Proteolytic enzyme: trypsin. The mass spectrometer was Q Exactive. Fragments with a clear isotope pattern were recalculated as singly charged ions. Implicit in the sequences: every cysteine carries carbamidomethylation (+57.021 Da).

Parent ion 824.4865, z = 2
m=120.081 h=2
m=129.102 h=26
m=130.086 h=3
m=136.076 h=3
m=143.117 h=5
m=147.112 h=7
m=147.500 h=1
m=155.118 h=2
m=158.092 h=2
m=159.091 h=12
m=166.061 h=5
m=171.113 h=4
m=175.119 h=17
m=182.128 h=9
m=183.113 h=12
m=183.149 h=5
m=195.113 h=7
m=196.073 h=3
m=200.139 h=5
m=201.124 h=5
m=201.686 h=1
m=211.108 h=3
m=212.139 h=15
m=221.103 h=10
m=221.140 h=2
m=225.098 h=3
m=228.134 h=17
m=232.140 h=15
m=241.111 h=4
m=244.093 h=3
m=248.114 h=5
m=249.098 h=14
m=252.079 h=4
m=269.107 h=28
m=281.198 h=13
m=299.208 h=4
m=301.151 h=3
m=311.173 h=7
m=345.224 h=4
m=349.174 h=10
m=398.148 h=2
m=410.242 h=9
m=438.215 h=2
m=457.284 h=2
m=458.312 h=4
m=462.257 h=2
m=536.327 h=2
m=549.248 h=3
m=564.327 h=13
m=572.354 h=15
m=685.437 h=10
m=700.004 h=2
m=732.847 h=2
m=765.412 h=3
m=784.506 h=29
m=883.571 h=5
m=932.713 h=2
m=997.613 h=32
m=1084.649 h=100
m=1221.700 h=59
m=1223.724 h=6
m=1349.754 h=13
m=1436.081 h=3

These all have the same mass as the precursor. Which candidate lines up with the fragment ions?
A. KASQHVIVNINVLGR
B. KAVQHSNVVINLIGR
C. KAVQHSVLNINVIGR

B, peptide KAVQHSNVVINLIGR. The number of matched b and y ions is 5 for A, 15 for B and 10 for C.

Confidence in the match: 0.99
Ion assignments: 175.119 = y1, 232.140 = y2, 345.224 = y3, 458.312 = y4, 572.354 = y5, 685.437 = y6, 784.506 = y7, 883.571 = y8, 997.613 = y9, 1084.649 = y10, 1221.700 = y11, 1349.754 = y12, 200.139 = b2, 299.208 = b3, 564.327 = b5, 158.092 = y1-NH3, 182.128 = b2-H2O, 183.113 = b2-NH3, 281.198 = b3-H2O, 410.242 = b4-NH3, 536.327 = a5, 143.117 = int(AV-CO), 171.113 = int(AV), 225.098 = int(HS), 228.134 = int(VQ), 301.151 = int(SNV)